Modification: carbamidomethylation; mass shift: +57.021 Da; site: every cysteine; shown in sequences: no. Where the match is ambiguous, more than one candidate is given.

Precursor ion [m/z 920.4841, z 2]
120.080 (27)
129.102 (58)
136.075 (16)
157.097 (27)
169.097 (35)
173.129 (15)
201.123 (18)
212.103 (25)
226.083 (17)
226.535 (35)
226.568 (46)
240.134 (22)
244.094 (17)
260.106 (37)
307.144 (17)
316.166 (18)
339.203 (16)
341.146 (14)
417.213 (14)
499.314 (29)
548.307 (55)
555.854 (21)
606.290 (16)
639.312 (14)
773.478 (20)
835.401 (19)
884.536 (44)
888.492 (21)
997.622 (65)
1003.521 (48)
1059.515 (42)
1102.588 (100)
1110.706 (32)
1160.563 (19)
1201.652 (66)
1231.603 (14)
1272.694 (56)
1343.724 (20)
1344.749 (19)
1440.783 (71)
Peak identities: 888.492 -> y(7), 1003.521 -> y(8), 1102.588 -> y(9), 1201.652 -> y(10), 1272.694 -> y(11), 1343.724 -> y(12), 1440.783 -> y(13), 157.097 -> b(2), 639.312 -> b(7), 129.102 -> a(2), 240.134 -> int PAA, 339.203 -> int PAAV, 341.146 -> int ENP
Best hit: GVENPAAVVDDVWTVLR [0.99]
PTMs: none
Formula: C82H130N22O26
Calculated monoisotopic mass: 1838.9527 Da
Mass error: +0.5 ppm
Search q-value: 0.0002
Organism: Fervidobacterium pennivorans
Measured neutral mass: 1838.954 Da
Order taken from the database: G1-V2, E3-N4, D11-R17

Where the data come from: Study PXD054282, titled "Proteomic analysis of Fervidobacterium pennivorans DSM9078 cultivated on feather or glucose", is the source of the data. The analysed material came from Fervidobacterium pennivorans DSM 9078. Experimental condition: strain: DSM 9078; genome: CP003260. The proteins had been digested by trypsin. Source instrument: Orbitrap Exploris 480.